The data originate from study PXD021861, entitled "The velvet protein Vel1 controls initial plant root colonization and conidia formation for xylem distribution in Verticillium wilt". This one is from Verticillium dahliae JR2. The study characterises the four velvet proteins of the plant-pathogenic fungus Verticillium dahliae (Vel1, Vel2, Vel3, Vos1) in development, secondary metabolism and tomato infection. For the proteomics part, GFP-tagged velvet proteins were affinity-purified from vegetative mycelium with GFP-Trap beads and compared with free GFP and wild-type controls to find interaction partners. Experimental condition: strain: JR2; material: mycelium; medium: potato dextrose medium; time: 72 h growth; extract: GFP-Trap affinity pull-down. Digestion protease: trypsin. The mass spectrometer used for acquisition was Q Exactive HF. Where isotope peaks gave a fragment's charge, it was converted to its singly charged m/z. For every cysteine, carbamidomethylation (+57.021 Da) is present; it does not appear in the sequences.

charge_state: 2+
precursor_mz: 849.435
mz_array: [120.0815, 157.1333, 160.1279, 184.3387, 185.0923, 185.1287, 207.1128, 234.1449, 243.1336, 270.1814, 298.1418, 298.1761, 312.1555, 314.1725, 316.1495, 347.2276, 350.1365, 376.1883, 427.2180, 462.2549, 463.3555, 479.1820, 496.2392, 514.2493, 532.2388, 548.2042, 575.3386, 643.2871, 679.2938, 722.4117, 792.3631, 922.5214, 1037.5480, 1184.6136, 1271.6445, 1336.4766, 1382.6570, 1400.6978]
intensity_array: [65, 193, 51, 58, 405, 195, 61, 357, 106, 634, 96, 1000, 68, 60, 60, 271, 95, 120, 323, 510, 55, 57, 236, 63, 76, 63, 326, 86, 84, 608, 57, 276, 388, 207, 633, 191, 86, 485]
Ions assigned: 120.08 (imm(F)), 157.13 (internal-AI-CO), 185.09 (b2), 185.13 (internal-AI), 234.14 (y2), 243.13 (internal-IE), 270.18 (a3), 298.14 (internal-DSI-H2O), 298.18 (b3), 314.17 (internal-AIE), 316.15 (internal-DSI), 347.23 (y3), 350.14 (internal-SFD), 376.19 (internal-FLD), 427.22 (b4), 462.25 (y4), 496.24 (b5-H2O), 514.25 (b5), 575.34 (y5), 722.41 (y6), 922.52 (y8), 1037.55 (y9), 1184.61 (y10), 1271.64 (y11), 1400.70 (y12)
Likeliest peptide: [Acetyl]-AAIESFDSIFLDLSK (confidence 99%)
Elemental formula: C78H120N16O26
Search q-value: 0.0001
From protein: FACT complex subunit POB3 (BJF96_g4598, A0A444RR93)
Measured neutral mass: 1696.855 Da
Order not shown by the fragments: A1-A2, S8-I9, S14-K15